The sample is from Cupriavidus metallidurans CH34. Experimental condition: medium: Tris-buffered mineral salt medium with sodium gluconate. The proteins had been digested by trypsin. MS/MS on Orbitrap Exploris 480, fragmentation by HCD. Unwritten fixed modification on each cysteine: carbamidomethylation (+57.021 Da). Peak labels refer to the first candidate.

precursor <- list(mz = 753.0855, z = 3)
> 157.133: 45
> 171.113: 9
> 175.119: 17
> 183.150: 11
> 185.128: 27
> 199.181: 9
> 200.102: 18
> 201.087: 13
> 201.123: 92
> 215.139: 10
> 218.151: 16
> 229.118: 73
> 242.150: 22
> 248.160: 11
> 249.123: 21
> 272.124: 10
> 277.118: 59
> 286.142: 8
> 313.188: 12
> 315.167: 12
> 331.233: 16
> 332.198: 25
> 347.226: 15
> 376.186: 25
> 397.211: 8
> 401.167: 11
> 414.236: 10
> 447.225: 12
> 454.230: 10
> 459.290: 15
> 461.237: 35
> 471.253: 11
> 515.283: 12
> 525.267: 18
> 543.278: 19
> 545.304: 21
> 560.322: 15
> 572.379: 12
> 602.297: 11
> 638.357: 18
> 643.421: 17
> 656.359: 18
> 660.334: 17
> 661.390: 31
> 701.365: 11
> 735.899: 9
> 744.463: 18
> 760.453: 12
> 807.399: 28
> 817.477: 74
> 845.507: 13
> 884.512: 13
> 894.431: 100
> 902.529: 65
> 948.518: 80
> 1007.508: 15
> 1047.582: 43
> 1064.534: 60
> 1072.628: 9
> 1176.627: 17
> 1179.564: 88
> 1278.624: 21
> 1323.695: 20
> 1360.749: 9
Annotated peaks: {"218.151": "y2", "331.233": "y3", "459.290": "y4", "572.379": "y5", "643.421": "y6", "744.463": "y7", "845.507": "y8", "902.529": "y9", "1072.628": "y11", "1360.749": "y15", "200.102": "b3", "543.278": "b6", "656.359": "b7", "201.123": "y2-NH3", "884.512": "y9-H2O", "735.899": "y16-H2O^2", "525.267": "b6-H2O", "638.357": "b7-H2O", "515.283": "a6", "272.124": "internal AAE", "313.188": "internal AIQ", "315.167": "internal SGIG", "414.236": "internal TAIQ"}
Peptide: GAAETLLIQGGSSGIGTTAIQIAK (confidence 0.99)
Mods: none
Molecular formula: C97H169N27O34
Theoretical neutral mass: 2256.2325 Da
Precursor mass error: +0.9 ppm
Intensity explained: 28%
Bonds covered: 13 of 23
Protein match: Zinc-binding dehydrogenase superfamily (Quinone oxidoreductase, NADPH dependent) (Rmet_0924, Q1LPW6)
Taxon: Cupriavidus metallidurans
Neutral mass: 2256.235 Da
Residues the ladder does not order: G1-A3, E4-L6, I8-Q9, G10-S13, G14-I15, A23-K24
Likely co-fragmented peptide: DLVDGLSFDELQR (2+), giving y1 175.119, b2 229.118, y4 545.304, y5 660.334, y6 807.399, y7 894.431, y8 1007.508, y9 1064.534, y10 1179.564, y11 1278.624